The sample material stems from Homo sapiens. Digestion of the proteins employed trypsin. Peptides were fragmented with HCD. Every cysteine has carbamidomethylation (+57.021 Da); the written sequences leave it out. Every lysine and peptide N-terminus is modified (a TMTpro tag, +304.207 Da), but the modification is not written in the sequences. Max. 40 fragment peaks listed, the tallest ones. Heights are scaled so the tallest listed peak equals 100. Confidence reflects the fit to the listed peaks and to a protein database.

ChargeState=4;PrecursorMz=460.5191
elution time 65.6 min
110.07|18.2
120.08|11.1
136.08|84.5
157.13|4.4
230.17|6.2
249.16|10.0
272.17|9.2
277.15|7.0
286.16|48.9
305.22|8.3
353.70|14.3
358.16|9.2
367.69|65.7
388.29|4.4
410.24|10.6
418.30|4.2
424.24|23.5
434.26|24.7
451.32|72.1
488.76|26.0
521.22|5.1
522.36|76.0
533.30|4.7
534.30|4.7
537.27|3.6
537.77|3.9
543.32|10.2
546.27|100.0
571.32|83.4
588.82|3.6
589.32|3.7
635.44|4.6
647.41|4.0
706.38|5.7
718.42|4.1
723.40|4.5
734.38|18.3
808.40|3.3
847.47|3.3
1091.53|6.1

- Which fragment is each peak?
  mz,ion
451.32,y1
522.36,y2
635.44,y3
434.26,b1
571.32,b2
286.16,b2²⁺
734.38,b3
367.69,b3²⁺
847.47,b4
424.24,b4²⁺
488.76,b5²⁺
1091.53,b6
546.27,b6²⁺
277.15,b2-H2O²⁺
537.27,b6-H2O²⁺
543.32,a2
706.38,a3
358.16,int(LED)
521.22,int(YLED)
110.07,Imm-H
136.08,Imm-Y
305.22,intact tag
537.77,b6-H2O²⁺ isotope

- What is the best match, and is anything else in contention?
  1. EHYLEDILAK, 99%

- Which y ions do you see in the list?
  y1, y2 and y3.

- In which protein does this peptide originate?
  ATP-dependent RNA helicase DHX30 (DHX30, Q7L2E3), residues 620 to 629.

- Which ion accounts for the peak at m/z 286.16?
  m/z: 286.16 | Ion: b2²⁺ | Description: the first 2 residues (EH), charge 2+

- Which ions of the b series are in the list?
  b1, b2, b3, b4, b5 and b6.